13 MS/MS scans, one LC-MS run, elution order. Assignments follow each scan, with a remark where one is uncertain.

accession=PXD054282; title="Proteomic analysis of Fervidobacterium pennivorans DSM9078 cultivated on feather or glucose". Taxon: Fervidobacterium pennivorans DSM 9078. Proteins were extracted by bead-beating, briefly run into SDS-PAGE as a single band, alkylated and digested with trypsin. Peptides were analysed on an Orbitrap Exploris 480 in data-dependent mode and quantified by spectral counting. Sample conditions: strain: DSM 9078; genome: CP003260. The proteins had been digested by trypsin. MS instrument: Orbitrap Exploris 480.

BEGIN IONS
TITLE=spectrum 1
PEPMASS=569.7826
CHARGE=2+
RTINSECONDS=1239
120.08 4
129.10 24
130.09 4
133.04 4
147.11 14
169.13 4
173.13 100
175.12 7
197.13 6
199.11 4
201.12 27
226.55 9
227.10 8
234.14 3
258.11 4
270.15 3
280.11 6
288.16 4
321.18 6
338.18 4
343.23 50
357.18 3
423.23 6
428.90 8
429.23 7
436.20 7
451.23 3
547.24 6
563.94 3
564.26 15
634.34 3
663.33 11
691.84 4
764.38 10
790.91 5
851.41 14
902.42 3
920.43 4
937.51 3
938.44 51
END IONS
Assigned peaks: 147.11 y1 +K; 234.14 y2 +S; 321.18 y3 +S; 436.20 y4 +D; 564.26 y5 +Q; 663.33 y6 +V; 764.38 y7 +T; 851.41 y8 +S; 938.44 y9 +S; 201.12 b2 +SL; 288.16 b3 +S; 129.10 y1-H2O; 130.09 y1-NH3; 547.24 y5-NH3; 920.43 y9-H2O; 270.15 b3-H2O; 357.18 b4-H2O; 173.13 a2
Ranked matches:
  SLSSTVQDSSK: 99%
Explained intensity: 66% | Cleavages seen: 9 of 10 | From protein: S-layer protein (Ferpe_1133, H9UCJ1) | Precursor neutral mass: 1137.551 Da | Cleavage: one end was not made by the enzyme

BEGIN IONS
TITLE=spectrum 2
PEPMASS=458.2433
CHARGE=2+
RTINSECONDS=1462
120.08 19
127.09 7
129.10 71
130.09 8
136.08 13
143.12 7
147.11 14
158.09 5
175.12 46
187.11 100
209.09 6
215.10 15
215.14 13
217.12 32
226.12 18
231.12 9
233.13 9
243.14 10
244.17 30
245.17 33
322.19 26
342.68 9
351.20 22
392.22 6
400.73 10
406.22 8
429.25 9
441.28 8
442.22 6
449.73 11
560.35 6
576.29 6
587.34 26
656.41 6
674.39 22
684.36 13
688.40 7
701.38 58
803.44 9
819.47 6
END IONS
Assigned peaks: 175.12 y1 +R; 322.19 y2 +F; 587.34 y4 +KH; 701.38 y5 +N; 351.20 y5++; 400.73 y6++ +V; 215.10 b2 +DV; 158.09 y1-NH3; 442.22 y3-NH3; 684.36 y5-NH3; 342.68 y5-NH3++; 392.22 y6-NH3++; 576.29 b5-H2O; 187.11 a2; 449.73 precursor-NH3++; 120.08 F immonium
Ranked matches:
  DVNKHFR: 99%
Explained intensity: 51% | Cleavages seen: 5 of 6 | From protein: Elongation factor P (efp, H9UAD0) | Precursor neutral mass: 914.472 Da | Cleavage: one end was not made by the enzyme

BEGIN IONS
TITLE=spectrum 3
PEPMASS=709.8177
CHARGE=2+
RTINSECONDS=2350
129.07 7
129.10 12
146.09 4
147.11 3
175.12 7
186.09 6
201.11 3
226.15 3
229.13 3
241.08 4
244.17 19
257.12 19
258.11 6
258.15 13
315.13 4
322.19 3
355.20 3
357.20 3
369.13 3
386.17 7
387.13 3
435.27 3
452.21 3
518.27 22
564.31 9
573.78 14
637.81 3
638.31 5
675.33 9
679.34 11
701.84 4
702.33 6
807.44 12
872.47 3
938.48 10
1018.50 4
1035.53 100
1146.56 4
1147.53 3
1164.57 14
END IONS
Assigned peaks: 147.11 y1 +K; 244.17 y2 +P; 872.47 y8; 1147.53 y10 +DC[Carbamidomethyl]; 387.13 b3 +C[Pyro-carbamidomethyl]KD; 129.10 y1-H2O; 226.15 y2-H2O; 355.20 y3-H2O
Ranked matches:
  C[Pyro-carbamidomethyl]KDC[Carbamidomethyl]GEVTLEPK: 40%
Precursor neutral mass: 1417.621 Da

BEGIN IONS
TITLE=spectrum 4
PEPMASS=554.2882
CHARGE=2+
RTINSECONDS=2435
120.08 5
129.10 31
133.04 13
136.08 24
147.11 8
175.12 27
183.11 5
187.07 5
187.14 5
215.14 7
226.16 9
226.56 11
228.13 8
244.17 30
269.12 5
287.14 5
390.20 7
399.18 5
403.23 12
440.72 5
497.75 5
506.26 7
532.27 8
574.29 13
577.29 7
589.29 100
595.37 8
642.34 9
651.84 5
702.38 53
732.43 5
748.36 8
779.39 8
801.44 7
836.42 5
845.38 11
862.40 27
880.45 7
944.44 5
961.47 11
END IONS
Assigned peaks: 147.11 y1 +K; 244.17 y2 +P; 642.34 y5 +FNH; 779.39 y6 +H; 390.20 y6++; 880.45 y7 +T; 440.72 y7++; 497.75 y8++ +N; 228.13 b2 +LN; 961.47 b8; 129.10 y1-H2O; 226.16 y2-H2O; 944.44 b8-NH3; 399.18 HFN internal; 120.08 F immonium
Ranked matches:
  LNTHFNHPK: 99%
Explained intensity: 29% | Cleavages seen: 6 of 8 | From protein: L-lysine 2,3-aminomutase (Ferpe_0541, H9UAY6) | Precursor neutral mass: 1106.562 Da | Cleavage: one end was not made by the enzyme

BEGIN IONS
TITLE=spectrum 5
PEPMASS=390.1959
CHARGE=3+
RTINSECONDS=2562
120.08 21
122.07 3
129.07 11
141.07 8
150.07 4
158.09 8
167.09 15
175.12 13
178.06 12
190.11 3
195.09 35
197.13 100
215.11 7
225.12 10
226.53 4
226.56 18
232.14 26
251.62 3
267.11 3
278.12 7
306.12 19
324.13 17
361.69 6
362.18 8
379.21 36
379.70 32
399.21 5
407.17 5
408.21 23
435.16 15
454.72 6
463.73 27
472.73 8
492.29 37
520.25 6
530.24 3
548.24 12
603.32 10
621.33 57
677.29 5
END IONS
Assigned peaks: 175.12 y1 +R; 232.14 y2 +G; 379.21 y3 +F; 190.11 y3++; 492.29 y4 +L; 621.33 y5 +E; 379.70 y6++ +H; 408.21 y7++ +G; 463.73 y8++ +E[Dehydrated]; 548.24 b5; 677.29 b6 +E; 158.09 y1-NH3; 215.11 y2-NH3; 362.18 y3-NH3; 603.32 y5-H2O; 399.21 y7-H2O++; 454.72 y8-H2O++; 225.12 b2-H2O; 530.24 b5-H2O; 520.25 a5; 167.09 GH-CO internal; 195.09 GH internal; 267.11 HE internal; 306.12 E[Dehydrated]GH internal; 324.13 GHE internal; 435.16 E[Dehydrated]GHE internal; 120.08 F immonium
Ranked matches:
  ELE[Dehydrated]GHELFGR: 65%
  E[Dehydrated]LEGHELFGR: 20%
From protein: Phosphoglycerate dehydrogenase-like oxidoreductase (Ferpe_0341, H9UAD9) | Precursor neutral mass: 1167.566 Da

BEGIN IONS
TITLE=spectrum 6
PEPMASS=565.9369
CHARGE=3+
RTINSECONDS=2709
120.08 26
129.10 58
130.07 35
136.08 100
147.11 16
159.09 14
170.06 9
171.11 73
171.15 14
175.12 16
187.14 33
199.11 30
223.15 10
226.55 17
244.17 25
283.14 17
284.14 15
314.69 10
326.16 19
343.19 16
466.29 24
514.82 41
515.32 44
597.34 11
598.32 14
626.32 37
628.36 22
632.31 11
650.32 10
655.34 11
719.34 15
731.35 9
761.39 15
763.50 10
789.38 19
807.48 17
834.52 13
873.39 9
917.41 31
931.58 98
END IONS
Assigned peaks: 147.11 y1 +K; 244.17 y2 +P; 650.32 y6; 719.34 y7 +S[Dehydrated]; 343.19 b2 +WR; 626.32 b4 +PW; 789.38 b5 +Y; 129.10 y1-H2O; 632.31 y6-H2O; 655.34 y7-CH4SO; 326.16 b2-NH3; 598.32 a4; 761.39 a5; 136.08 Y immonium; 159.09 W immonium
Ranked matches:
  WRPWYSTS[Dehydrated]GTTM[Oxidation]PK: 55%
  WRPWYSTSGT[Dehydrated]TM[Oxidation]PK: 10%
  WRPWYSTSGTT[Dehydrated]M[Oxidation]PK: 10%
  WRPWYST[Dehydrated]SGTTM[Oxidation]PK: 5%
From protein: Uncharacterized protein (Ferpe_1343, H9UD27) | Precursor neutral mass: 1694.789 Da

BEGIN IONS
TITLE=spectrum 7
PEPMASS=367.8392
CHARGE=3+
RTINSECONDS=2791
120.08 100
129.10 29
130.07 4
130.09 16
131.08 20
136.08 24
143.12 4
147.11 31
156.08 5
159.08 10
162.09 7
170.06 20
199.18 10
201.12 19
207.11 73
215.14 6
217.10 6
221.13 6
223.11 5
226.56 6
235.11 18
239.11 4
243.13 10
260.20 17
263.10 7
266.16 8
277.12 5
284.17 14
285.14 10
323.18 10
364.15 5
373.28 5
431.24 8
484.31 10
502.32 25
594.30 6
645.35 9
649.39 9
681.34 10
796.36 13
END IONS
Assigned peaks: 147.11 y1 +K; 284.17 y2 +H; 431.24 y3 +F; 594.30 y4 +Y; 681.34 y5 +S; 796.36 y6 +D; 159.08 b2 +GT; 129.10 y1-H2O; 130.09 y1-NH3; 266.16 y2-H2O; 131.08 a2; 235.11 FD-CO internal; 263.10 FD internal; 285.14 FH internal; 364.15 TFD internal; 120.08 F immonium; 136.08 Y immonium
Ranked matches:
  GTFDSYFHK: 99%
Explained intensity: 54% | Cleavages seen: 7 of 8 | From protein: Peptidase family protein (Ferpe_1936, H9UEP2) | Precursor neutral mass: 1100.496 Da | Cleavage: one end was not made by the enzyme

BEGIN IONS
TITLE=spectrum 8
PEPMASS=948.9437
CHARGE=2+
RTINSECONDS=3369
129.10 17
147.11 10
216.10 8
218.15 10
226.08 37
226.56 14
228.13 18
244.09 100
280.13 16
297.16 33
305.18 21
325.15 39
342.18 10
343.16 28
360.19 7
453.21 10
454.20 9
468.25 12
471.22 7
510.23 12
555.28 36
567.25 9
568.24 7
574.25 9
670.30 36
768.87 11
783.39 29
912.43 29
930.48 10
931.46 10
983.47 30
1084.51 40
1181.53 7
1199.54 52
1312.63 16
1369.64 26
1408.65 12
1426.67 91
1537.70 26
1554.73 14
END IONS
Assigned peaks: 147.11 y1 +K; 218.15 y2 +A; 305.18 y3 +S; 468.25 y4 +Y; 555.28 y5 +S; 670.30 y6 +D; 783.39 y7 +I; 912.43 y8 +E; 983.47 y9 +A; 1084.51 y10 +T; 1199.54 y11 +D; 1312.63 y12 +L; 1369.64 y13 +G; 1426.67 y14 +G; 1554.73 y15 +Q; 244.09 b2 +EN; 343.16 b3 +V; 471.22 b4 +Q; 129.10 y1-H2O; 1181.53 y11-H2O; 1408.65 y14-H2O; 1537.70 y15-NH3; 768.87 y15-H2O++; 226.08 b2-H2O; 325.15 b3-H2O; 453.21 b4-H2O; 454.20 b4-NH3; 510.23 b5-H2O; 567.25 b6-H2O; 216.10 a2; 228.13 VQ internal; 342.18 NVQ internal
Ranked matches:
  ENVQGGLDTAEIDSYSAK: 99%
Explained intensity: 88% | Cleavages seen: 16 of 17 | From protein: Glucose-6-phosphate isomerase (pgi, H9UDI4) | Precursor neutral mass: 1895.873 Da | Cleavage: one end was not made by the enzyme

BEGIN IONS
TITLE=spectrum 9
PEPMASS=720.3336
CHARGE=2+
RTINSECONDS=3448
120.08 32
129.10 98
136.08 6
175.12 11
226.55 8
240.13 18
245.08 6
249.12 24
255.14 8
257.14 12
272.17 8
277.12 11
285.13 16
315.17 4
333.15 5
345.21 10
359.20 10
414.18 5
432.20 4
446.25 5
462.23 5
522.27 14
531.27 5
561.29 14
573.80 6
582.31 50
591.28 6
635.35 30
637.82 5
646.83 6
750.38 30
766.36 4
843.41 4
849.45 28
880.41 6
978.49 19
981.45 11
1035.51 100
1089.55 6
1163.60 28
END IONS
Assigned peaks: 175.12 y1 +R; 766.36 y7; 880.41 y8 +N; 981.45 y9 +T; 245.08 b2 +DE; 120.08 F immonium
Ranked matches:
  DETLTNFC[Carbamidomethyl]GAGVR: 80%
Precursor neutral mass: 1438.653 Da

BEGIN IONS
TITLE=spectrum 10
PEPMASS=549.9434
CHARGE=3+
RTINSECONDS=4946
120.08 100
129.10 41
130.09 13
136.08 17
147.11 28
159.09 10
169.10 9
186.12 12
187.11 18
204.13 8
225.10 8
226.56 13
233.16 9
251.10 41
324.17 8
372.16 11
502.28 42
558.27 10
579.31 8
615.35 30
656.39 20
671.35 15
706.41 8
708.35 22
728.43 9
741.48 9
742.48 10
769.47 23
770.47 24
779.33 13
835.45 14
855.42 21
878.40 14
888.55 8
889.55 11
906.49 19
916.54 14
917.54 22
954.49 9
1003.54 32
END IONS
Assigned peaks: 187.11 y2 +PA; 324.17 y3 +H; 558.27 y5 +FS; 671.35 y6 +L; 779.33 b6; 878.40 b7 +V; 169.10 y2-H2O; 251.10 a2; 372.16 FSH internal; 120.08 F immonium; 136.08 Y immonium; 159.09 W immonium
Ranked matches:
  DYEGKWVVLFSHPA: 90%
Explained intensity: 35% | Cleavages seen: 6 of 13 | From protein: Peroxiredoxin (Ferpe_1805, H9UEB5) | Precursor neutral mass: 1646.808 Da | Cleavage: one end was not made by the enzyme

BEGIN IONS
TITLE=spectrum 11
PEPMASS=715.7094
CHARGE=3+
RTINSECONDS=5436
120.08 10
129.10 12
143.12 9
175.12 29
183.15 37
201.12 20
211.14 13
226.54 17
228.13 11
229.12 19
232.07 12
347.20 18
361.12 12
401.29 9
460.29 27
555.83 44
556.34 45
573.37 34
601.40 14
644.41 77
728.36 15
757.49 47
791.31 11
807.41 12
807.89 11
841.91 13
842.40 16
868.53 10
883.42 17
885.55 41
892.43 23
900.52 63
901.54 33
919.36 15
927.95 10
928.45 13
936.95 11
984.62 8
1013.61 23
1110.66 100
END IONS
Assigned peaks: 175.12 y1 +R; 401.29 y3 +LL; 601.40 y5 +TV; 900.52 y8 +GNQ; 1013.61 y9 +L; 1110.66 y10 +P; 555.83 y10++; 232.07 b2 +AC[Carbamidomethyl]; 361.12 b3 +E; 791.31 b7; 919.36 b9 +AG; 556.34 y10++ M+1
Ranked matches:
  AC[Carbamidomethyl]EMLADAGIPLGNQTVLLR selected as M+3: 99%
Explained intensity: 39% | Cleavages seen: 10 of 19 | From protein: L-lysine 2,3-aminomutase (Ferpe_0541, H9UAY6) | Precursor neutral mass: 2144.106 Da (M+3 peak)

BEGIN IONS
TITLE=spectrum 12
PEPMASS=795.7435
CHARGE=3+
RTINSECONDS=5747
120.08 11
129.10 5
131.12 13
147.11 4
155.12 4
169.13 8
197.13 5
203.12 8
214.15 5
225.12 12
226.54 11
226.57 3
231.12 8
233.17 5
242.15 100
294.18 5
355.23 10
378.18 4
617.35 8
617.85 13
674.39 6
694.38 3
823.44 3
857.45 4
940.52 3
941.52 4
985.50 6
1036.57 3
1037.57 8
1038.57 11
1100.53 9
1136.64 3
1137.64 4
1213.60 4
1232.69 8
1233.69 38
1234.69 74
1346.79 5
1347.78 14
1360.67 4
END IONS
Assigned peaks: none
Ranked matches: not identified
Precursor neutral mass: 2384.209 Da

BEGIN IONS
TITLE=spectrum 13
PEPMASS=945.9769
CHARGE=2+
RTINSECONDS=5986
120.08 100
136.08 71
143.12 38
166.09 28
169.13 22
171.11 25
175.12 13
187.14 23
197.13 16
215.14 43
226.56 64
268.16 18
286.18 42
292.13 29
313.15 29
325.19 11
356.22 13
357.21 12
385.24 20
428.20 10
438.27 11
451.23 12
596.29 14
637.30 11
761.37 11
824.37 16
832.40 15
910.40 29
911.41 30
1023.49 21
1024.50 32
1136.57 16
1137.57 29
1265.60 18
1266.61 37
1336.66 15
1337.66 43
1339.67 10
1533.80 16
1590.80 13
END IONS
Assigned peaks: 166.09 y1 +F; 313.15 y2 +F; 215.14 b2 +TI; 286.18 b3 +A; 385.24 b4 +V; 197.13 b2-H2O; 268.16 b3-H2O; 438.27 b5-H2O; 187.14 a2; 428.20 PIGC[Carbamidomethyl] internal; 120.08 F immonium; 136.08 Y immonium
Ranked matches:
  TIAVAPIGC[Carbamidomethyl]SVFAYQFF: 85%
Explained intensity: 40% | Cleavages seen: 5 of 16 | From protein: 2-oxoacid:ferredoxin oxidoreductase, beta subunit (Ferpe_0350, H9UAE8) | Precursor neutral mass: 1889.939 Da | Cleavage: one end was not made by the enzyme